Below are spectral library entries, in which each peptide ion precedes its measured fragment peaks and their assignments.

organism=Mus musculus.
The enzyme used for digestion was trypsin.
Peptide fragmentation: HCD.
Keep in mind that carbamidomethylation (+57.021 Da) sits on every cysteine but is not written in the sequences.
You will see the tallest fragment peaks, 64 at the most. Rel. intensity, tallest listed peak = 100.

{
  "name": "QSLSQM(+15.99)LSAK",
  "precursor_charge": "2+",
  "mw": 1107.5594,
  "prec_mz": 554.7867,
  "mz_array": [100.463, 101.072, 110.072, 113.415, 120.081, 126.055, 129.103, 130.087, 136.076, 143.709, 147.113, 170.093, 171.077, 173.129, 181.062, 183.113, 185.165, 188.103, 198.088, 201.124, 216.098, 218.150, 225.966, 248.160, 266.151, 305.182, 311.172, 363.134, 418.267, 459.191, 501.304, 513.783, 522.236, 526.263, 545.783, 565.303, 612.336, 621.305, 676.335, 693.362, 716.393, 763.378, 780.396, 829.480, 893.477, 916.510],
  "intensity_array": [10, 49, 35, 11, 45, 16, 70, 42, 15, 10, 47, 45, 32, 12, 10, 10, 13, 32, 56, 16, 64, 38, 32, 11, 18, 61, 13, 17, 20, 10, 20, 43, 14, 20, 38, 46, 10, 42, 18, 36, 87, 12, 100, 52, 43, 17],
  "ann": ["", "a1", "", "", "", "", "y1-H2O", "y1-NH3", "", "", "y1", "", "", "", "", "", "", "a2", "b2-H2O", "y2-NH3", "b2", "y2", "", "", "", "y3", "b3-H2O", "internal SQM(+15.99)", "y4", "", "y5-CH4SO", "", "", "b5-H2O", "prec-H2O²⁺", "y5", "", "", "y6-NH3", "y6", "y7-CH4SO", "", "y7", "y8-CH4SO", "y8", "y9-CH4SO"]
}
Estimated confidence: high, 99%

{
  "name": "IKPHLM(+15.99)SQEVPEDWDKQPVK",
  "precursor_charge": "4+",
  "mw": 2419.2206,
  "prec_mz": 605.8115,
  "mz_array": [102.055, 110.072, 129.102, 130.087, 136.076, 147.113, 159.092, 169.134, 179.081, 197.129, 199.108, 207.077, 207.124, 216.098, 227.103, 235.119, 242.187, 248.160, 251.103, 342.130, 343.234, 345.140, 348.203, 420.190, 453.283, 454.265, 471.293, 484.237, 495.239, 508.265, 540.778, 590.313, 591.940, 599.298, 599.388, 621.312, 643.235, 655.802, 670.847, 673.294, 701.410, 710.329, 714.415, 748.362, 771.332, 773.874, 775.375, 805.869, 839.370, 874.445, 881.379, 896.404, 899.389, 900.497, 938.440, 967.465, 995.472, 1000.512, 1015.523, 1080.553, 1095.516, 1144.562, 1179.621, 1241.617],
  "intensity_array": [3, 3, 100, 7, 11, 11, 7, 3, 8, 3, 5, 2, 3, 3, 7, 12, 4, 4, 3, 12, 12, 3, 4, 4, 3, 4, 3, 3, 6, 4, 5, 3, 3, 3, 7, 27, 6, 3, 3, 3, 3, 5, 7, 3, 4, 3, 4, 3, 19, 4, 7, 3, 10, 6, 11, 3, 3, 2, 8, 3, 3, 5, 3, 30],
  "ann": ["imm. E", "imm. H", "y1-H2O", "y1-NH3", "", "y1", "imm. W", "", "", "", "", "", "", "", "", "", "b2", "", "", "internal PED", "y3", "internal SQE", "internal PHL", "", "y4-H2O", "y4-NH3", "y4", "", "internal PHLM(+15.99)", "y8²⁺", "b9²⁺", "b10²⁺", "", "", "y5", "y10²⁺", "internal PEDWD", "", "y11²⁺", "", "", "internal PHLM(+15.99)SQ", "y6", "", "internal PEDWDK", "", "", "", "", "", "", "", "", "y7", "", "", "", "", "y8", "b9", "", "y9", "b10", "y10"]
}
Estimated confidence: high, 99%

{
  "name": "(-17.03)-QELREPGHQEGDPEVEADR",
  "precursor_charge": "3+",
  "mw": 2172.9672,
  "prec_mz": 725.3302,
  "mz_array": [101.072, 110.072, 173.093, 175.119, 225.463, 227.103, 361.183, 408.200, 451.728, 465.726, 474.241, 490.227, 529.756, 589.296, 594.280, 680.301, 793.385, 815.389, 930.441, 987.441, 1050.526, 1116.479, 1179.576, 1244.540],
  "intensity_array": [9, 34, 10, 12, 25, 9, 11, 7, 9, 14, 9, 8, 11, 9, 9, 38, 33, 100, 45, 25, 11, 24, 23, 9],
  "ann": ["imm. Q", "imm. H", "", "y1", "", "internal EP", "y3", "y7²⁺", "", "b8²⁺", "", "y4", "b9²⁺", "y5", "b10²⁺", "b12²⁺", "b7", "y7", "b8", "y9", "", "y10", "", "y11"]
}
Estimated confidence: high, 99%

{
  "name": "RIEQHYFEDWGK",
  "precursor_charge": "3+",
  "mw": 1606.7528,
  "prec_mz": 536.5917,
  "mz_array": [110.072, 119.050, 120.081, 129.102, 130.065, 130.087, 136.076, 141.066, 147.113, 158.092, 159.092, 167.056, 171.149, 173.092, 175.118, 183.150, 185.165, 186.088, 186.124, 198.087, 204.134, 272.172, 283.144, 299.062, 301.129, 311.140, 315.131, 318.682, 332.680, 369.224, 390.213, 392.146, 399.235, 400.214, 414.212, 487.748, 488.247, 499.298, 500.321, 505.242, 527.294, 555.210, 609.780, 634.281, 636.359, 664.352, 669.329, 757.365, 758.442, 781.350, 799.420, 827.413, 862.466, 887.484, 944.417, 968.507, 1218.553, 1219.566],
  "intensity_array": [100, 4, 19, 51, 19, 25, 73, 5, 26, 15, 31, 8, 4, 4, 8, 5, 6, 6, 5, 4, 29, 5, 15, 35, 6, 6, 4, 37, 37, 8, 39, 12, 32, 4, 15, 4, 5, 13, 7, 8, 69, 5, 20, 8, 22, 75, 4, 16, 8, 31, 8, 6, 4, 8, 16, 8, 5, 7],
  "ann": ["imm. H", "", "imm. F", "y1-H2O", "", "y1-NH3", "imm. Y", "", "y1", "", "imm. W", "", "", "", "", "", "", "", "y2-H2O", "", "y2", "", "internal YF-CO", "", "internal HY", "internal YF", "", "", "b5²⁺", "", "y3", "internal FED", "b3", "", "b6²⁺", "b7²⁺", "", "a4", "", "y4", "b4", "internal YFED", "b9²⁺", "y5", "a5", "b5", "", "", "", "y6", "a6", "b6", "", "", "y7", "", "b9", "b9 13C"]
}
Estimated confidence: high, 99%

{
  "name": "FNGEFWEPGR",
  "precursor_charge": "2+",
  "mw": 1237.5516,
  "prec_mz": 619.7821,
  "mz_array": [100.459, 102.056, 110.072, 113.409, 120.081, 129.033, 148.124, 159.092, 175.119, 178.054, 186.336, 210.025, 217.096, 227.103, 245.092, 279.135, 312.167, 319.107, 329.193, 432.193, 458.235, 470.751, 471.255, 556.320, 644.316, 695.420, 791.381, 808.505, 890.570, 920.430, 977.448, 1091.490],
  "intensity_array": [9, 7, 8, 7, 100, 7, 8, 13, 10, 11, 7, 64, 9, 8, 13, 18, 13, 10, 70, 7, 11, 7, 9, 7, 46, 31, 43, 9, 8, 8, 36, 8],
  "ann": ["", "imm. E", "", "", "imm. F", "", "", "imm. W", "y1", "", "", "", "", "internal EP", "b2-NH3", "", "y3-NH3", "", "y3", "", "y4", "", "", "", "y5", "", "y6", "", "", "y7", "y8", "y9"]
}
Estimated confidence: high, 99%